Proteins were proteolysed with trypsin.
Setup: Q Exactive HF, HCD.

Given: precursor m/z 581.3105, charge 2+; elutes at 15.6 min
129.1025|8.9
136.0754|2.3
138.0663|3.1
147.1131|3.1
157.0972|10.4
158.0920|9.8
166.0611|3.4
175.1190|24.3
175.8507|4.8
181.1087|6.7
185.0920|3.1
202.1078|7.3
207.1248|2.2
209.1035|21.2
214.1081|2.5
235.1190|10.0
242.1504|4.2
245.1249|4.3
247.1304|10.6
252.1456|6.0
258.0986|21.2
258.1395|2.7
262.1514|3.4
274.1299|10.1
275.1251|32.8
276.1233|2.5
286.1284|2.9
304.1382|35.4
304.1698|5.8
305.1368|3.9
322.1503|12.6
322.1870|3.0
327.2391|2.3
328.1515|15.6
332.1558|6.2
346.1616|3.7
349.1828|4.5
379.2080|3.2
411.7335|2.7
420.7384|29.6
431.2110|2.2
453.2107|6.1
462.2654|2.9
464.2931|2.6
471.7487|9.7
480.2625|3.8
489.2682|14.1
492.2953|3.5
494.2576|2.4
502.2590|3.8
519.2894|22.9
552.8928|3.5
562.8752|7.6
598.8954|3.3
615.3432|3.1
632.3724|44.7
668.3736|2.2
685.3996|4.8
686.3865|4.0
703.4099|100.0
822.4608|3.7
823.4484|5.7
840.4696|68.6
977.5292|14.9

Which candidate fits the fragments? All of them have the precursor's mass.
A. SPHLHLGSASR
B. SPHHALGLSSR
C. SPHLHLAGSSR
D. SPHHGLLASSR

B

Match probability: 0.99
Annotation:
157.0972	a2
158.0920	y1-NH3
175.1190	y1
181.1087	internal-HA-CO
185.0920	b2
207.1248	internal-PH-CO
209.1035	internal-HA
235.1190	internal-PH
242.1504	internal-ALG
245.1249	y2-NH3
247.1304	internal-HH-CO
262.1514	y2
275.1251	internal-HH
304.1382	b3-H2O
322.1503	b3
322.1870	internal-HAL
332.1558	y3-NH3
346.1616	internal-HHA
349.1828	y3
379.2080	internal-HALG
411.7335	y8-H2O 2+
420.7384	y8 2+
462.2654	y4
480.2625	y9-H2O 2+
489.2682	y9 2+
494.2576	b10 2+
502.2590	y5-NH3
519.2894	y5
615.3432	y6-NH3
632.3724	y6
685.3996	y7-H2O
686.3865	y7-NH3
703.4099	y7
822.4608	y8-H2O
823.4484	y8-NH3
840.4696	y8
977.5292	y9